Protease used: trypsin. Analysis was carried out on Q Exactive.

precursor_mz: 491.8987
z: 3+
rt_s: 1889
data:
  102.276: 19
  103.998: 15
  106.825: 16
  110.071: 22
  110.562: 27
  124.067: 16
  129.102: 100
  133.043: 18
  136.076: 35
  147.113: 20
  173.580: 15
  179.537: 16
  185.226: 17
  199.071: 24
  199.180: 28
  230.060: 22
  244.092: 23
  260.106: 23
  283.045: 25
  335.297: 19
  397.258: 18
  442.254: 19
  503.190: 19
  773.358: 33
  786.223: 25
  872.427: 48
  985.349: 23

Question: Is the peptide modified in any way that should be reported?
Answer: Yes (carbamidomethylation on C2 and carbamidomethylation on C9).

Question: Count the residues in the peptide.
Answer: The peptide has 12 residues.

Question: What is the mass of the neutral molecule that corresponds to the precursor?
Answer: In daltons, 1472.674, from (m/z − 1.00728) × 3.

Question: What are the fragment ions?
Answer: 110.071 imm(H), 129.102 y(1)-H2O, 133.043 imm(C(cam)), 147.113 y(1), 260.106 b(2), 397.258 y(3), 503.190 b(4), 773.358 y(6), 872.427 y(7)

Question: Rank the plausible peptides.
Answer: VC(cam)NEVVDTC(cam)LHK
Confidence: 99%
Other contenders: none found

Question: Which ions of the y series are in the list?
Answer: y1, y3, y6 and y7.

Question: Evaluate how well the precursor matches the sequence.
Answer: That is an error of -0.6 ppm, since the calculated m/z is 491.8990.

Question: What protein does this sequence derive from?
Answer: protein-serine/threonine phosphatase (PPM1B, A0A671XYF4), residues 285 to 296.

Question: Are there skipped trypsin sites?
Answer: No.